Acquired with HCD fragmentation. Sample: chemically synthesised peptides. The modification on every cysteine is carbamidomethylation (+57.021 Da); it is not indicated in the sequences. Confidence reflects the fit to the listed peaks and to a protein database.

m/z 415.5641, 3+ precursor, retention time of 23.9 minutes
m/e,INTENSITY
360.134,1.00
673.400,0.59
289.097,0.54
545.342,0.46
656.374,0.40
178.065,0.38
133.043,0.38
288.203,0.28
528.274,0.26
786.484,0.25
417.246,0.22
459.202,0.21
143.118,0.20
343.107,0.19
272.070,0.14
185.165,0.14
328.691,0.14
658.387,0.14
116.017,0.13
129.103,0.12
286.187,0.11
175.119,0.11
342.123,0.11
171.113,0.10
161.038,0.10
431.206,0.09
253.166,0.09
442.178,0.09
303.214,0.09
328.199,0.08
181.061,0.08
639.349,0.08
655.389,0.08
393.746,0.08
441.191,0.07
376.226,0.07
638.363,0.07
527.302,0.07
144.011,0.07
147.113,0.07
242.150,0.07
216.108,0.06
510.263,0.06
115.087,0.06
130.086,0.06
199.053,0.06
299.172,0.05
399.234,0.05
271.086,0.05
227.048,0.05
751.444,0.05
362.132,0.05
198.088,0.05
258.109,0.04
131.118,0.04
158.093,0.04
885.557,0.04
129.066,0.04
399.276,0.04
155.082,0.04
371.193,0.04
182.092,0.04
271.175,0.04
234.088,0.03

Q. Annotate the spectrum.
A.
147.113 y1 +K
303.214 y2 +R
545.342 y4 +EL
673.400 y5 +Q
786.484 y6 +I
393.746 y6^2
885.557 y7 +V
289.097 b2 +CQ
360.134 b3 +A
459.202 b4 +V
129.103 y1-H2O
130.086 y1-NH3
286.187 y2-NH3
399.276 y3-NH3
655.389 y5-H2O
656.374 y5-NH3
328.199 y5-H2O^2
328.691 y5-NH3^2
271.086 b2-H2O
272.070 b2-NH3
342.123 b3-H2O
343.107 b3-NH3
441.191 b4-H2O
442.178 b4-NH3
133.043 a1
431.206 a4
143.118 int. AV-CO
171.113 int. AV
242.150 int. IQ
258.109 int. QE
299.172 int. QAV
371.193 int. IQE
399.234 int. ELR

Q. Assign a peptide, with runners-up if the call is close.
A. CQAVIQELRK
Estimated probability: 0.99

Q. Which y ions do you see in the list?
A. y1, y2, y4, y5, y6 and y7.

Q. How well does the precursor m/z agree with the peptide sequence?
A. Calculation gives m/z 415.5642, hence an error of -0.2 ppm.

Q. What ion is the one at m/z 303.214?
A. Peak at m/z 303.214, assigned y2: the last 2 residues (RK), charge 1+.